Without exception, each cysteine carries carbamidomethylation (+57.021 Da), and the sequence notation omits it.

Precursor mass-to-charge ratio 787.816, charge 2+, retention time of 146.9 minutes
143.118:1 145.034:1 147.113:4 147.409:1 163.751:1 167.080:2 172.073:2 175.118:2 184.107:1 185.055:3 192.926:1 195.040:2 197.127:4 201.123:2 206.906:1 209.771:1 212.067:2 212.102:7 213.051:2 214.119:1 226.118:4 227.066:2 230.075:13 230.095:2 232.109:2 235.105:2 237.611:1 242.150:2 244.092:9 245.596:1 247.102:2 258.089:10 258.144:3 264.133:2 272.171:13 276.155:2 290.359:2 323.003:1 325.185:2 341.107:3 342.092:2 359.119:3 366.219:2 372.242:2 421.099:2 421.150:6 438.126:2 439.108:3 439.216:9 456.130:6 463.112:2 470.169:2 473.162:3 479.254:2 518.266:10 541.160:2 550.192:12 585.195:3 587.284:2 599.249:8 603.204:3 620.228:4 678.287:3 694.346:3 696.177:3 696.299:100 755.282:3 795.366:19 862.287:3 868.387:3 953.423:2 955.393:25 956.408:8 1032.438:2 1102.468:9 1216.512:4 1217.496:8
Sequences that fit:
  DNQ(+0.98)NFCVPCYEK	98%
Mods: deamidation on Q3
Chemical formula: C66H95N17O24S2
Cleavages seen: 10 of 11
Protein match: Four and a half LIM domains protein 2 (FHL2, Q14192)
Taxon: Homo sapiens
What each peak is: 147.113 is y_1; 197.127 is internal VP; 212.067 is b_2-H2O; 213.051 is b_2-NH3; 230.075 is b_2; 230.095 is internal PC-CO; 244.092 is internal NQ(+0.98); 258.089 is internal PC; 258.144 is y_2-H2O; 276.155 is y_2; 341.107 is b_3-H2O; 342.092 is b_3-NH3; 359.119 is b_3; 421.150 is internal PCY; 439.216 is y_3; 456.130 is b_4-NH3; 473.162 is b_4; 550.192 is internal PCYE; 599.249 is y_4; 603.204 is b_5-NH3; 620.228 is b_5; 678.287 is y_5-H2O; 696.299 is y_5; 795.366 is y_6; 955.393 is y_7; 1102.468 is y_8; 1216.512 is y_9

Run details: Material from Homo sapiens was analysed. SILAC arginine labelling, urea lysis, 1:1 mixing, Lys-C and trypsin digestion, HILIC peptide fractionation, nano reversed-phase C18 50 cm column LC-MS/MS on a Q Exactive, Top10 data-dependent acquisition. Experimental condition: strain: U2OS; material: whole cell lysate; method: SILAC (light vs heavy arginine), Q Exactive Top10 DDA. Proteolysis: trypsin. Fragmentation mode: HCD.